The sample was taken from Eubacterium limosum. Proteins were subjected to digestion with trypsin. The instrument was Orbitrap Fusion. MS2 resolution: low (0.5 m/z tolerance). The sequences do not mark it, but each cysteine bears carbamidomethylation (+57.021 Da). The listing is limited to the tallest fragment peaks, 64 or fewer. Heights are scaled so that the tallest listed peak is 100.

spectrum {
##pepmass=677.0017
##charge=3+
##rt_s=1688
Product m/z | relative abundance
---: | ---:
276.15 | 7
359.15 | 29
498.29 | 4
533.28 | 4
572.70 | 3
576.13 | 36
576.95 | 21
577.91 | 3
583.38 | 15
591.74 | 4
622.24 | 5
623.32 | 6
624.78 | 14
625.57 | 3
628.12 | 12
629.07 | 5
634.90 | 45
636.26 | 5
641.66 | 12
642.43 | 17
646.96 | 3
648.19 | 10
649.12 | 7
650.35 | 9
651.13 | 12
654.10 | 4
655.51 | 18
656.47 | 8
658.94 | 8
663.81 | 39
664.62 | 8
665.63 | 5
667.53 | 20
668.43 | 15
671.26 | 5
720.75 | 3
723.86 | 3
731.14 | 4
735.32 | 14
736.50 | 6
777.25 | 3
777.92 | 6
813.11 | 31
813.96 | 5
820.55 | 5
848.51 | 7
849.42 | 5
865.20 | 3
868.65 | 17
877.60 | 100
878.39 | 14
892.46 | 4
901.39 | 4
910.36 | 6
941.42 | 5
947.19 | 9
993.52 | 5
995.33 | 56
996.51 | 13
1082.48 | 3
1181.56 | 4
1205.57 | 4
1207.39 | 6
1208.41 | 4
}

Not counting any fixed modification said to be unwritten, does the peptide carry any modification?
None.

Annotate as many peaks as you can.
y4 at 533.28 | y5 +D at 648.19 | y6 +S at 735.32 | y7 +L at 848.51 | y8 +V at 947.19 | y11++ +AYE at 655.51 | y13++ +NE at 777.25 | y15++ +EA at 877.60 | y16++ +K at 941.42 | y16+++ at 628.12 | b2 +FK at 276.15 | b9 at 1082.48 | b10 +V at 1181.56 | y14++ or b14++ at 813.11 | y15-H2O++ or y15-NH3++ at 868.65 | y6 13C at 736.50

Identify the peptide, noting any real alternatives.
FKEANEAYEVLSDETKR
Conf.: very strong, 99%

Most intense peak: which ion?
m/z: 877.60 | Ion: y15++ | Description: the last 15 residues (EANEAYEVLSDETKR), charge 2+

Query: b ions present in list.
b2, b9 and b10.

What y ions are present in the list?
y4, y5, y6, y7, y8, y11, y13, y15 and y16.